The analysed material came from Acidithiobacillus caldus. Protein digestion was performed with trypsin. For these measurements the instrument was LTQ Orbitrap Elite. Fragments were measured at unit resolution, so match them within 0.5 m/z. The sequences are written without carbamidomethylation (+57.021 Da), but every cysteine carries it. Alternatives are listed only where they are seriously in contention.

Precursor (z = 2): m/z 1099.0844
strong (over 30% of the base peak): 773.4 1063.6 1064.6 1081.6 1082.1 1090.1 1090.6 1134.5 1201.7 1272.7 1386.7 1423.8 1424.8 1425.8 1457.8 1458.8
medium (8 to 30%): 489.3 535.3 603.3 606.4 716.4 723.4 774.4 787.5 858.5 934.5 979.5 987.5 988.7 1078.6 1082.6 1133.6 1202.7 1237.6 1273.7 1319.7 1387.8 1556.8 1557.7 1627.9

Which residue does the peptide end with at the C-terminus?
That is lysine (K).

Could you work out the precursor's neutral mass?
2196.154 Da. Working: subtract the proton mass 1.00728 from the m/z, then multiply by 2.

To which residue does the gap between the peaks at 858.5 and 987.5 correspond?
Spacing 129.0 -> glutamate (E), residue mass 129.0.

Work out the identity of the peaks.
489.3: y4 | 603.3: y5 | 716.4: y6 | 723.4: b7-NH3 | 787.5: y7 | 858.5: y8 | 979.5: b10-NH3 | 987.5: y9 | 988.7: y9+i | 1078.6: b11-NH3 | 1090.1: p-H2O^2 | 1201.7: y11 | 1202.7: y11+i | 1272.7: y12 | 1273.7: y12+i | 1386.7: y13 | 1387.8: y13+i | 1457.8: y14 | 1458.8: y14+i | 1556.8: y15 | 1557.7: y15+i | 1627.9: y16

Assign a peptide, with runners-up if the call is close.
#1 QLLNTAVANAVDEAALNWGVK 99%

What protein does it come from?
Stomatin 2 (BAE27_08335, A0A1E7YMA4), residues 136 to 156; number of other genes with the same peptide: 1.

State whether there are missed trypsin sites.
It has none.

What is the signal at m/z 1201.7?
It is y11 at m/z 1201.7: the last 11 residues (VDEAALNWGVK), charge 1+.

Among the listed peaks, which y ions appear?
y4, y5, y6, y7, y8, y9, y11, y12, y13, y14, y15 and y16.